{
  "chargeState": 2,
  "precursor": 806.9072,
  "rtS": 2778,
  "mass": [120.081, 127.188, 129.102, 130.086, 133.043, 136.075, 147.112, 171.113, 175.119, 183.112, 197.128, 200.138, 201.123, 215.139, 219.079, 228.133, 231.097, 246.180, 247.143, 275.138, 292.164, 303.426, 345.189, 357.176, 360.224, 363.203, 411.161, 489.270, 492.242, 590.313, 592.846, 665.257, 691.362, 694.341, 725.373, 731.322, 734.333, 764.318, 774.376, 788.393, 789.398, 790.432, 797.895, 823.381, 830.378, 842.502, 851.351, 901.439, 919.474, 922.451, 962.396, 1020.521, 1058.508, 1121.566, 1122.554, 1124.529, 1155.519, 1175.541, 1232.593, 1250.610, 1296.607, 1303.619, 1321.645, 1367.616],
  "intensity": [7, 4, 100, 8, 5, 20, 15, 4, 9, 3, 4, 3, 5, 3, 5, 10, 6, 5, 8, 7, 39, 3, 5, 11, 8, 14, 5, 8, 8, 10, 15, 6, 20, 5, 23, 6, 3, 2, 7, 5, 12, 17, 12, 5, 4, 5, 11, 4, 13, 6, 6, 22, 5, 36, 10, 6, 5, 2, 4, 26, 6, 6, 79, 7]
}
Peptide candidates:
#1 YKAETTEVTTENVK [99%]
PTMs: none; Precursor error: +0.4 ppm; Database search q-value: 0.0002
Peak annotations: 129.102 is y1-H2O, 1321.645 is y12, 292.164 is b2, 1121.566 is y10, 1250.610 is y11, 725.373 is y13 2+, 1020.521 is y9, 691.362 is y6, 136.075 is immonium Y, 790.432 is y7, 147.112 is y1, 363.203 is b3, 919.474 is y8, 797.895 is parent-H2O 2+, 590.313 is y5, 360.224 is y3, 130.086 is y1-NH3, 492.242 is b4, 489.270 is y4, 1367.616 is b12, 275.138 is b2-NH3, 1124.529 is b10, 231.097 is internal ET, 922.451 is b8, 1303.619 is y12-H2O, 246.180 is y2, 823.381 is b7, 201.123 is internal VT, 345.189 is b3-H2O, 694.341 is b6, 1232.593 is y11-H2O, 183.112 is internal VT-H2O, 200.138 is internal KA

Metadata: Protease: trypsin. Which fragmentation method? HCD.